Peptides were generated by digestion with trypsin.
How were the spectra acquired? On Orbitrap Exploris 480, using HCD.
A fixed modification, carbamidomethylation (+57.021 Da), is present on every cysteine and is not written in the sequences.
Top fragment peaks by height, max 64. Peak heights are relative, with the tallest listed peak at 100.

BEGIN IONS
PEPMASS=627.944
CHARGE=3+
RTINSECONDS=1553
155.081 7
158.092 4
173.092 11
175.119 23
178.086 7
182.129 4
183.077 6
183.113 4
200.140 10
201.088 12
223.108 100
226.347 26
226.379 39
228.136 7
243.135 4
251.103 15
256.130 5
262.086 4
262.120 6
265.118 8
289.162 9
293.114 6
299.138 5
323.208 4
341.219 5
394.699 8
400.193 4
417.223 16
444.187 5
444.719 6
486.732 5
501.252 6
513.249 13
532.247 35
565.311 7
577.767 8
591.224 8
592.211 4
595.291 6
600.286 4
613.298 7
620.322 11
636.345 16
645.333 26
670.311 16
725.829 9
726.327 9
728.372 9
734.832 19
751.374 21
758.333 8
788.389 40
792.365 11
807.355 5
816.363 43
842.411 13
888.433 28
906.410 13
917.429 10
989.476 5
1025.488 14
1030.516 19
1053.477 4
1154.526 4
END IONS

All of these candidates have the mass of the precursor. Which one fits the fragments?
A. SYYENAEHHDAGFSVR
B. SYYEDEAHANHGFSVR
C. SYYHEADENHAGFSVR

SYYENAEHHDAGFSVR (A). The counts of b and y ions that match are 14 for A, 6 for B and 6 for C.

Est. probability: 99%
Labelled peaks: a2 (223.108), y14^2+ (816.363), y8 (888.433), y1 (175.119), y7 (751.374), y13^2+ (734.832), y6 (636.345), y12^2+ (670.311), b2 (251.103), y9 (1025.488), y9^2+ (513.249), y13-H2O^2+ iso1 (726.327), y13-H2O^2+ (725.829), int YE-CO (265.118), y10^2+ (577.767), y5 (565.311), int YE (293.114), y8^2+ (444.719), y14-H2O^2+ (807.355), y10 (1154.526), y1-NH3 (158.092)
Likely interfering peptide: EAFNM(+15.99)IDQNR, charge 2, m/z 627.28; its peaks: b2 (201.088), y2 (289.162), y3 (417.223), y4 (532.247), y5 (645.333), y6 (792.365), y7 (906.410), y8 (1053.477)